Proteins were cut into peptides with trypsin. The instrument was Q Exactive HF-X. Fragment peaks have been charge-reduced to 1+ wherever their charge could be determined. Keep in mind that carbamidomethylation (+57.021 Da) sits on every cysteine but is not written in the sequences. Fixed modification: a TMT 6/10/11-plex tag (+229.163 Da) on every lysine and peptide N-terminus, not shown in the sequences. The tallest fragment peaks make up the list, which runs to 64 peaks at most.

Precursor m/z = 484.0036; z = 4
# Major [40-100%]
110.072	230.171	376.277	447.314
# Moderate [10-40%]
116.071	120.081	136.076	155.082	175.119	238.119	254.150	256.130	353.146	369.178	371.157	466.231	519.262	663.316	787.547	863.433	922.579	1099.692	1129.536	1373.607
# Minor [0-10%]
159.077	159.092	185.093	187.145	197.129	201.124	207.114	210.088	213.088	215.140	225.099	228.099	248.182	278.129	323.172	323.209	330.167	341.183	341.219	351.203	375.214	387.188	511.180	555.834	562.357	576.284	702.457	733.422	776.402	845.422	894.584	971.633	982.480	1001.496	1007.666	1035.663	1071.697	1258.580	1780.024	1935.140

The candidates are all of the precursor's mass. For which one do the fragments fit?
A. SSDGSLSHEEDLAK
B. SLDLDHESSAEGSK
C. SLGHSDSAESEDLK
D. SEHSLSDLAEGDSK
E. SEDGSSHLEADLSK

The answer is A, SSDGSLSHEEDLAK. For the b and y ions, the match counts are 10 for A, 1 for B, 2 for C, 1 for D and 1 for E.

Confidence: 0.99
Assignments:
immonium H 110.072
tag ion 230.171
y1 376.277
y2 447.314
internal HEED 511.180
b3 519.262
b4 576.284
b5 663.316
b6 776.402
b7-H2O 845.422
b7 863.433
b8-H2O 982.480
b9 1129.536
b10 1258.580
b11 1373.607